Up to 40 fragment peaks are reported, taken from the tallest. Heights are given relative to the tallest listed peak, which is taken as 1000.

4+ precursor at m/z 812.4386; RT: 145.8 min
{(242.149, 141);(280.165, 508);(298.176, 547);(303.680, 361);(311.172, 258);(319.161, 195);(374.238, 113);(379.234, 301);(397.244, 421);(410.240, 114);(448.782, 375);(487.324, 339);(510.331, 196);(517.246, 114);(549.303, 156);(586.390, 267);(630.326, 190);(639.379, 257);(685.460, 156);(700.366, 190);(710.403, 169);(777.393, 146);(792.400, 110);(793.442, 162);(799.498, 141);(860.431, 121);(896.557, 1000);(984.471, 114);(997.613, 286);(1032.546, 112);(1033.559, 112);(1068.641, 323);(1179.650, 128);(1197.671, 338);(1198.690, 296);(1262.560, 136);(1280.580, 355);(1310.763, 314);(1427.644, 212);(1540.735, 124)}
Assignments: y3 +QVK (374.238), y4 +L (487.324), y5 +V (586.390), y6 +V (685.460), y7 +N (799.498), y8 +P (896.557), y8²⁺ (448.782), y9 +T (997.613), y10 +A (1068.641), y11 +E (1197.671), y12 +I (1310.763), b5 (517.246), b6 +I (630.326), b7 +F (777.393), b12 (1280.580), b13 +F (1427.644), b14 +I (1540.735), b8-H2O (860.431), b12-H2O (1262.560), internal-QI (242.149), internal-PVT-H2O (280.165), internal-PVT (298.176), internal-PNV (311.172), internal-PVTV (397.244), internal-PNVV (410.240)
Possible identities:
* VGMTQIFTESGEFIPVTVIEATPNVVLQVK | confident, 99%
Modifications: none | Theoretical neutral mass: 3245.7258 Da | Precursor error: -0.1 ppm | Explained intensity: 71% | Neutral mass: 3245.725 Da | Order taken from the database: V1-Q5, T8-E12, P15-V18, Q28-K30

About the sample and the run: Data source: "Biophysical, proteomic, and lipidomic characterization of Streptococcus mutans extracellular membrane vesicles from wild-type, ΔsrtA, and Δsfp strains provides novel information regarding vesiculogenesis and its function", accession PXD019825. The sample originates from Streptococcus mutans serotype C. Experimental condition: material: cytoplasmic membrane; medium: Terleckyj defined medium; genotype: wild type. The proteins were cleaved with trypsin. The instrument used was Q Exactive HF.